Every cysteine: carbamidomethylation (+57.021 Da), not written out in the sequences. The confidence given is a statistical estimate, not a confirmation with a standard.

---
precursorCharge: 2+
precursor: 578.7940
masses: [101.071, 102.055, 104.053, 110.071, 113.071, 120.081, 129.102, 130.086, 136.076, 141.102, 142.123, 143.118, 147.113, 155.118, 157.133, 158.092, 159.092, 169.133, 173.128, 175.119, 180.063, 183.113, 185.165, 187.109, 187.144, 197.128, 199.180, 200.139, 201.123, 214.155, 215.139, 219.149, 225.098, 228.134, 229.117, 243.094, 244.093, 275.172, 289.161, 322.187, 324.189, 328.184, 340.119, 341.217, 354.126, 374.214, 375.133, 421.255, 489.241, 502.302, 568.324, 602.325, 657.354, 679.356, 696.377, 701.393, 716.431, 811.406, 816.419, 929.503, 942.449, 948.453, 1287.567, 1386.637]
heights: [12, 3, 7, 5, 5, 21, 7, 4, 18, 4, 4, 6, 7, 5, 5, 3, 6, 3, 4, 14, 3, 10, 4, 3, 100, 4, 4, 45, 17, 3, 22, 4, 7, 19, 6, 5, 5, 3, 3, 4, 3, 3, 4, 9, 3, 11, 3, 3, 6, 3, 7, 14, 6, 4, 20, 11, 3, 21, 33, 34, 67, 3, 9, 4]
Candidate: TIMDQFVFR, confident
PTMs: none
Chemical formula: C53H81N13O14S
Monoisotopic mass: 1155.5747 Da
Error: -1.1 ppm
From protein: FRAS1-related extracellular matrix 2b (frem2b, B6IDE7)
Species: Danio rerio
Precursor neutral mass: 1155.573 Da
Fragment ions: imm(Q) (101.07), imm(M) (104.05), imm(F) (120.08), y1-NH3+ (158.09), y1+ (175.12), a2+ (187.14), b2-H2O+ (197.13), b2+ (215.14), int(DQ) (244.09), y2+ (322.19), int(MDQ) (375.13), y3+ (421.26), y4+ (568.32), y5-NH3+ (679.36), y5+ (696.38), y6+ (811.41), y7+ (942.45)

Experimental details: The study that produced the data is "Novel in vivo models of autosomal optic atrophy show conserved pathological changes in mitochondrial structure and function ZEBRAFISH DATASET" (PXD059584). Organism: Danio rerio. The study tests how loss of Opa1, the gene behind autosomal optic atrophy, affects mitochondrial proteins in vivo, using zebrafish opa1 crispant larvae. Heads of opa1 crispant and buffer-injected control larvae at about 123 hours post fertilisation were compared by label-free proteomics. Sample conditions: material: larval heads. Proteolysis was carried out with trypsin. The mass spectrometer used for acquisition was Q Exactive. Fragments with a clear isotope pattern were recalculated as singly charged ions.